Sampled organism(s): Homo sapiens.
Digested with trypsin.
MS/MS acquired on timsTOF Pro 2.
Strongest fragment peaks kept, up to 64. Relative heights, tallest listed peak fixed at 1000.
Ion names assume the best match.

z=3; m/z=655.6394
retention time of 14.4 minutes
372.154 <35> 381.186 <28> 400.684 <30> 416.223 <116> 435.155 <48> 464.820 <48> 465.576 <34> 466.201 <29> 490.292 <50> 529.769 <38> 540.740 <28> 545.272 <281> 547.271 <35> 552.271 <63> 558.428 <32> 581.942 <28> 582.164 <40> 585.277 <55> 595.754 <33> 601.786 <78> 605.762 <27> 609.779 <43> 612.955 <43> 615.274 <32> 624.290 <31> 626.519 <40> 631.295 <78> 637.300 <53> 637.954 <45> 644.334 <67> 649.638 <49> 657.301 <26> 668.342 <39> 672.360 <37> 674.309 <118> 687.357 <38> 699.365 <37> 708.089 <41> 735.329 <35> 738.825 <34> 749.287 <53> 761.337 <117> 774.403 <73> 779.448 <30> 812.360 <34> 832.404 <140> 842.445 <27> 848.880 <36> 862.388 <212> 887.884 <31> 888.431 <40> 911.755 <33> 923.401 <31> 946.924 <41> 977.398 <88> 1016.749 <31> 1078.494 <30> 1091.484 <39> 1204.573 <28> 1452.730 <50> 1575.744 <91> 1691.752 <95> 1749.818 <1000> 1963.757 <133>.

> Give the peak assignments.
y4 = 416.223, y5 = 545.272, y6 = 674.309, y7 = 761.337, y8 = 862.388, y9 = 977.398, y14 = 1575.744, y16 = 1749.818, b6 = 631.295, b10(2+) = 552.271, b11 = 1204.573, b4-H2O = 372.154, b12-H2O(2+) = 637.300, p-H2O(3+) = 649.638

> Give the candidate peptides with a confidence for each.
SQSSQLKQTDTSEEGSPR, confident